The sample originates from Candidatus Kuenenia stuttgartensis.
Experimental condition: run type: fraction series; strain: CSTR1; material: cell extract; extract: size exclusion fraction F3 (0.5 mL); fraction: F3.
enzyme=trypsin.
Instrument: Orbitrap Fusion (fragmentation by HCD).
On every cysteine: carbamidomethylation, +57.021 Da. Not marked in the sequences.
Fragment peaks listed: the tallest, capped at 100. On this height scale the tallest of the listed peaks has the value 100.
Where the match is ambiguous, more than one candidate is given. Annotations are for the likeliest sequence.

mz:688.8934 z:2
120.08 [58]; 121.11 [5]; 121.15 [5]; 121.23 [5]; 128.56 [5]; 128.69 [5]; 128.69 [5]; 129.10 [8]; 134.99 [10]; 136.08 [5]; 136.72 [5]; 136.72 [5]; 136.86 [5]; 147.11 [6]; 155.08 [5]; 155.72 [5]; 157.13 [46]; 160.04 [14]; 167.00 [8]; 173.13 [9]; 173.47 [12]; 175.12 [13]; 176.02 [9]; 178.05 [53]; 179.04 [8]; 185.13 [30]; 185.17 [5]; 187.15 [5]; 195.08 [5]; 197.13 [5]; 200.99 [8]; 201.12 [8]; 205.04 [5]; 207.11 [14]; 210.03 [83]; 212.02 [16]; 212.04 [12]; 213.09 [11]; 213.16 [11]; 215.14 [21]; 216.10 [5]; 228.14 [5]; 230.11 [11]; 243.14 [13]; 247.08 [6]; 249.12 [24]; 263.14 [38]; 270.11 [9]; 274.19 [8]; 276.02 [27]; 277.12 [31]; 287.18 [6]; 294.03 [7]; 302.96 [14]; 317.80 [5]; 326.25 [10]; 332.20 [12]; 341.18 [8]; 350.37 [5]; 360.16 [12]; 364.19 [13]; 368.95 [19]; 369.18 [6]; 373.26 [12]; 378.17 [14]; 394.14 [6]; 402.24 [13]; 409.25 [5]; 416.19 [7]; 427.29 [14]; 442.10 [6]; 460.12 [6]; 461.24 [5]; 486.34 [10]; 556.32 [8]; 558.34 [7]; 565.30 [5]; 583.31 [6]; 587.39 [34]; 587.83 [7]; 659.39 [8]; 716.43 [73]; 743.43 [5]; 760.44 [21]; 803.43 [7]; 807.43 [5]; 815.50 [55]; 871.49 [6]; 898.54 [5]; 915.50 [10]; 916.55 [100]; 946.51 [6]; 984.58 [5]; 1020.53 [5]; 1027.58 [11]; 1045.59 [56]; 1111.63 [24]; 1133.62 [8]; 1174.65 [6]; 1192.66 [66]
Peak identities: y1 +R 175.12 | y2 +V 274.19 | y3 +V 373.26 | y4 +I 486.34 | y5 +T 587.39 | y6 +E 716.43 | y7 +V 815.50 | y8 +T 916.55 | y9 +E 1045.59 | y10 +F 1192.66 | b2 +AI 185.13 | b3 +F 332.20 | b4 +E 461.24 | y8-H2O 898.54 | y9-H2O 1027.58 | y10-H2O 1174.65 | y10-H2O++ 587.83 | a2 157.13 | int TV-CO 173.13 | int IV-CO 185.17 | int TI-CO 187.15 | int TI-H2O 197.13 | int TV 201.12 | int IV 213.16 | int TI 215.14 | int FE-CO 249.12 | int FE 277.12 | int FET-H2O 360.16 | int FET 378.17 | F immonium 120.08
Likeliest peptide: AIFETVETIVVR
P(correct): 99%
Modified residues: none
Monoisotopic mass: 1375.7711 Da
Precursor mass error: +0.8 ppm
Matched intensity: 50%
From protein: Polyribonucleotide nucleotidyltransferase (pnp, A0A2C9CGM3)
Species: Kuenenia stuttgartiensis
Observed mass: 1375.772 Da
Residues whose order the peaks leave open: A1-I2